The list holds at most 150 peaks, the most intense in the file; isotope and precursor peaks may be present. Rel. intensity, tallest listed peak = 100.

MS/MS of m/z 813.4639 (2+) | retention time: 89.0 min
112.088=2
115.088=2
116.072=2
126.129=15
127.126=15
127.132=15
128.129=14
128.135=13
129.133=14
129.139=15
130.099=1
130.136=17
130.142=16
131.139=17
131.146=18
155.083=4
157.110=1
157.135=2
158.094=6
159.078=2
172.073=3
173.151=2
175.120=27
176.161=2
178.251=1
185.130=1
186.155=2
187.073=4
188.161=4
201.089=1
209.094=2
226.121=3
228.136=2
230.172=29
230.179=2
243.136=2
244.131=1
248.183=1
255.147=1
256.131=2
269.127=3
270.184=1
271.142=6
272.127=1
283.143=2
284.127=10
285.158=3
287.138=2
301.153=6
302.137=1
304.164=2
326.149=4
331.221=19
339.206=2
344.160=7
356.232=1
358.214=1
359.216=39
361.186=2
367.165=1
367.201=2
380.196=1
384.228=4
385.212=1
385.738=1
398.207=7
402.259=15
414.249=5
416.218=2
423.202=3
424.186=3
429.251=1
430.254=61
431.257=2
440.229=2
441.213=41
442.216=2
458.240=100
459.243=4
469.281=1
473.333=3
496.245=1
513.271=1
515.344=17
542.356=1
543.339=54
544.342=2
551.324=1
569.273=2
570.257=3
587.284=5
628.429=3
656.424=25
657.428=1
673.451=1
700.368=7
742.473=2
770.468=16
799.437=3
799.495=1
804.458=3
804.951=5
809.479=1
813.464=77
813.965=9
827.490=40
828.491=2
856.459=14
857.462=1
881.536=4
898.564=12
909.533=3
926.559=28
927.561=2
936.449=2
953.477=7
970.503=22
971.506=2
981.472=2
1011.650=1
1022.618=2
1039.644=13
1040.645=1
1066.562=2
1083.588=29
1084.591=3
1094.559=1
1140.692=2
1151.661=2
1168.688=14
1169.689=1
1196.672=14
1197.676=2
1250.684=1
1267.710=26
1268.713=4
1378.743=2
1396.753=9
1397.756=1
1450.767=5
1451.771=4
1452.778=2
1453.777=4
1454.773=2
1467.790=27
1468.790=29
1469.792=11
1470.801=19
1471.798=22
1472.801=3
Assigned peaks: 175.12: y1, 304.16: y2, 361.19: y3, 458.24: y4, 587.28: y5, 700.37: y6, 799.44: y7, 856.46: y8, 970.50: y9, 1083.59: y10, 1196.67: y11, 1267.71: y12, 359.22: b1, 430.25: b2, 543.34: b3, 656.42: b4, 770.47: b5, 827.49: b6, 926.56: b7, 1039.64: b8, 1168.69: b9, 157.11: y1-H2O, 158.09: y1-NH3, 287.14: y2-NH3, 344.16: y3-NH3, 440.23: y4-H2O, 441.21: y4-NH3, 569.27: y5-H2O, 570.26: y5-NH3, 953.48: y9-NH3, 1066.56: y10-NH3, 1250.68: y12-NH3, 809.48: b6-H2O, 909.53: b7-NH3, 1022.62: b8-NH3, 1151.66: b9-NH3, 331.22: a1, 402.26: a2, 515.34: a3, 628.43: a4, 742.47: a5, 799.50: a6, 898.56: a7, 1011.65: a8, 1140.69: a9, 804.46: parent-H2O++, 804.95: parent-NH3++, 813.46: parent++, 155.08: int PG, 157.14: int AI-CO, 159.08: int GE-CO, 172.07: int NG, 185.13: int AI, 187.07: int GE, 228.14: int IN, 243.14: int LE, 270.18: int GVL, 271.14: int NGV, 284.13: int EPG, 285.16: int ING, 384.23: int INGV, 112.09: immonium R-NH3, 230.17: tag ion, 126.13: reporter, 127.13: reporter, 127.13: reporter, 128.13: reporter, 128.14: reporter, 129.13: reporter, 129.14: reporter, 130.14: reporter, 130.14: reporter, 131.14: reporter, 131.15: reporter, 431.26: b2 iso1, 442.22: y4-NH3 iso1, 459.24: y4 iso1, 544.34: b3 iso1, 657.43: b4 iso1, 813.97: parent++ iso1, 828.49: b6 iso1, 857.46: y8 iso1, 927.56: b7 iso1, 971.51: y9 iso1, 1040.65: b8 iso1, 1084.59: y10 iso1, 1169.69: b9 iso1, 1197.68: y11 iso1, 1268.71: y12 iso1
Possible identities:
* [TMT6plex]-EAIINGVLEPGER (99%)
Calculated monoisotopic mass: 1624.8987 Da; Backbone bonds with an ion: 12 of 12

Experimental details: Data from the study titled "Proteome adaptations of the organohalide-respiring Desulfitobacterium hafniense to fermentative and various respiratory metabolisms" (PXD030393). The sample derives from Desulfitobacterium hafniense DCB-2. Sample details: strain: DCB-2; material: cells; extract: OFF-Gel peptide fraction; fraction: 01. Protein cleavage by trypsin. Setup: Orbitrap Fusion Lumos, HCD.